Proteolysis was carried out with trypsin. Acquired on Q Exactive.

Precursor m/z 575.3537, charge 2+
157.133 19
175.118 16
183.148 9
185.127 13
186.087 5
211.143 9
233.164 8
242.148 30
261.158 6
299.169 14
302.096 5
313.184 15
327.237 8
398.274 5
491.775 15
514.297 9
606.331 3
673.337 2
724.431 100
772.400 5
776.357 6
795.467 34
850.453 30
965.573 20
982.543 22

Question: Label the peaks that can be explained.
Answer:
157.13,a2
175.12,y1
183.15,int PL-CO
185.13,b2
211.14,int PL
242.15,b3
514.30,y4
724.43,y6
795.47,y7
965.57,y9

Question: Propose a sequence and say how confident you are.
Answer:
  ALGLAPLPLER (0.99)

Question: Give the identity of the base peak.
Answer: The peak at m/z 724.431 is the ion y6, which here means the last 6 residues (PLPLER), charge 1+.